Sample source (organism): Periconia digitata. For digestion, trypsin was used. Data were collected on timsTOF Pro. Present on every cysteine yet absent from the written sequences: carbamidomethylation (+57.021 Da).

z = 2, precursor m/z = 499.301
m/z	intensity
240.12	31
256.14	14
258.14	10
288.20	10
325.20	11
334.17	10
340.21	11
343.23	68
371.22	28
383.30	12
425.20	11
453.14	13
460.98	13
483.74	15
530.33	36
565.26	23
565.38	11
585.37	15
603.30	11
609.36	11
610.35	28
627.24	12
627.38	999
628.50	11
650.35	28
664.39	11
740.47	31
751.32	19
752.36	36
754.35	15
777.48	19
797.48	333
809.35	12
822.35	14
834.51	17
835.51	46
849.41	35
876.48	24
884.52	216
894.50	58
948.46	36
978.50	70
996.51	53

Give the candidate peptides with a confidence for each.
LSGIPLELR (near certain)

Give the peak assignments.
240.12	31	unassigned
256.14	14	unassigned
258.14	10	b3
288.20	10	y2
325.20	11	unassigned
334.17	10	unassigned
340.21	11	unassigned
343.23	68	unassigned
371.22	28	b4
383.30	12	unassigned
425.20	11	unassigned
453.14	13	unassigned
460.98	13	unassigned
483.74	15	unassigned
530.33	36	y4
565.26	23	unassigned
565.38	11	unassigned
585.37	15	unassigned
603.30	11	unassigned
609.36	11	y5-H2O
610.35	28	y5-NH3
627.24	12	unassigned
627.38	999	y5
628.50	11	unassigned
650.35	28	unassigned
664.39	11	unassigned
740.47	31	y6
751.32	19	unassigned
752.36	36	unassigned
754.35	15	unassigned
777.48	19	unassigned
797.48	333	y7
809.35	12	unassigned
822.35	14	unassigned
834.51	17	unassigned
835.51	46	unassigned
849.41	35	unassigned
876.48	24	unassigned
884.52	216	y8
894.50	58	unassigned
948.46	36	unassigned
978.50	70	unassigned
996.51	53	unassigned

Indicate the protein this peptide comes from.
F-box domain-containing protein (PDIGIT_LOCUS14856, A0A9W4USR8), residues 336 to 344.

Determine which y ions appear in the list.
y2, y4, y5, y6, y7 and y8.

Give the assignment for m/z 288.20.
The annotation at m/z 288.20 is y2, which stands for the last 2 residues (LR), charge 1+.

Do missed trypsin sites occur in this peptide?
Count: 0.